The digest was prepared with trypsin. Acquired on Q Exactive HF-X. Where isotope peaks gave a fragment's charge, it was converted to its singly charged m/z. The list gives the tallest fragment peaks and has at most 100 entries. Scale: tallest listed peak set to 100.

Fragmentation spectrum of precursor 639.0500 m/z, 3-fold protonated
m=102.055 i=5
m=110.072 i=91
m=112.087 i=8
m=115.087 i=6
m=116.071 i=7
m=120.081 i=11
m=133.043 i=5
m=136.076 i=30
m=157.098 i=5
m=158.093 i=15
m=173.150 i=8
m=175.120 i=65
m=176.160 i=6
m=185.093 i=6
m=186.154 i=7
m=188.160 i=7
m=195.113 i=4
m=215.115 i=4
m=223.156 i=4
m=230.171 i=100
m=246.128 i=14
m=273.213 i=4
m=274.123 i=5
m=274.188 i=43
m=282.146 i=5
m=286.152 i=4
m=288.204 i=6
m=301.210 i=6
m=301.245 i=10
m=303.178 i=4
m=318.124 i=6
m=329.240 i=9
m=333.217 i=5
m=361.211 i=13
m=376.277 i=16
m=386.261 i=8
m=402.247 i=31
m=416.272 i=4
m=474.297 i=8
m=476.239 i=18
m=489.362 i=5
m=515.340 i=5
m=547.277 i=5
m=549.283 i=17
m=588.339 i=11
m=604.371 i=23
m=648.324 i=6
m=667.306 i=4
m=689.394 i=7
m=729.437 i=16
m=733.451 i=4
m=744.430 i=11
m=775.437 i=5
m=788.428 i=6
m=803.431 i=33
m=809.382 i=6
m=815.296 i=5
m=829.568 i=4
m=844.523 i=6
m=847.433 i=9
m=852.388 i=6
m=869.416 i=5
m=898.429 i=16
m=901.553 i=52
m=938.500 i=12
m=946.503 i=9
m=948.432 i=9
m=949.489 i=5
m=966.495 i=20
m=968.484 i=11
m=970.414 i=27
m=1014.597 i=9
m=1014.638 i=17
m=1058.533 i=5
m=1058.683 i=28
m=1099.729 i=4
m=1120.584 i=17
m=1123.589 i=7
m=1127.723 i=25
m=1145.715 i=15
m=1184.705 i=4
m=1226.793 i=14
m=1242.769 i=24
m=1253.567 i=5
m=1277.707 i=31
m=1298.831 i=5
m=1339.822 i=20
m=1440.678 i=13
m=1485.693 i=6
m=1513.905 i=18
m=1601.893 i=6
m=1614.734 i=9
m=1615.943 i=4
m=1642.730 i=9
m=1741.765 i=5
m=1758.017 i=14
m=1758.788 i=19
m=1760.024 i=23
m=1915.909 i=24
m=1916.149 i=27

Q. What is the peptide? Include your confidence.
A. (tmt)-AGAK(tmt)DILVATDVAGR
Confidence: 99%
Runners-up: none

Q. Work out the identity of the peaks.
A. y1 at 175.120, y3 at 303.178, y4 at 402.247, y8 at 788.428, y10 at 1014.597, b1 at 301.210, b5 at 901.553, b6 at 1014.638, b7 at 1127.723, b8 at 1226.793, b11 at 1513.905, y1-NH3 at 158.093, y2-NH3 at 215.115, y3-NH3 at 286.152, a1 at 273.213, a7 at 1099.729, R-NH3 immonium at 112.087, whole tag at 230.171

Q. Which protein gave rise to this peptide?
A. Probable ATP-dependent RNA helicase DDX23 (DDX23, Q9BUQ8), residues 712 to 726.